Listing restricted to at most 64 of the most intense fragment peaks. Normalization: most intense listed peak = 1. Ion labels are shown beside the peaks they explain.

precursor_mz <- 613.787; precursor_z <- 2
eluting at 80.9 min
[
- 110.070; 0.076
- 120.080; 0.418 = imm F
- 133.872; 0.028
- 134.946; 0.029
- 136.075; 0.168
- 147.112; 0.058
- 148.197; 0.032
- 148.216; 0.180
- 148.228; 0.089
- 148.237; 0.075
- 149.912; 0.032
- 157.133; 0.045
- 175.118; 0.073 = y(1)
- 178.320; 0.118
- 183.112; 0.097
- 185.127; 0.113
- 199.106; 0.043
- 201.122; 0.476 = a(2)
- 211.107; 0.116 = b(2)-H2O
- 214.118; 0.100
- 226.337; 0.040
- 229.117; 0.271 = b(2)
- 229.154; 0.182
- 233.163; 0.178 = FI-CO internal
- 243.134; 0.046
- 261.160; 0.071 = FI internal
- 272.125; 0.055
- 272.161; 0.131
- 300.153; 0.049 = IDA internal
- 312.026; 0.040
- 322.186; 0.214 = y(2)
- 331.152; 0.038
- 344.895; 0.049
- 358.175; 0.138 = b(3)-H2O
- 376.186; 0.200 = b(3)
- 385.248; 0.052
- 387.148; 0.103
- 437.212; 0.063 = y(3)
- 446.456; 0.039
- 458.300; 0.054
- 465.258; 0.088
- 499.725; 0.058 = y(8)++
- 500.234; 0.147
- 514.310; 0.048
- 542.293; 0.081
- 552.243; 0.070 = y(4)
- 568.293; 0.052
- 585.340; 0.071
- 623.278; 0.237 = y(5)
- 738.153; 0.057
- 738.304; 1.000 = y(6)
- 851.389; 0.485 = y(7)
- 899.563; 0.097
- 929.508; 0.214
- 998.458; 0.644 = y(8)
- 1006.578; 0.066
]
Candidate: EVFIDADDFR (high)
Mods: none; Calculated mass: 1225.5615 Da; Bond coverage: 8 of 9; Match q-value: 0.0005; Residues whose order the peaks leave open: E1-V2

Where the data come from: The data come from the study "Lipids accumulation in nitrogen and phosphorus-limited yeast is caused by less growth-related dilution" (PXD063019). The study covers Yarrowia lipolytica and Rhodotorula toruloides. The sample: strain: IFO0880; material: cells; method: label-free data-dependent acquisition, Orbitrap Fusion Lumos. Protease for the digest: trypsin. The data were collected using HCD fragmentation.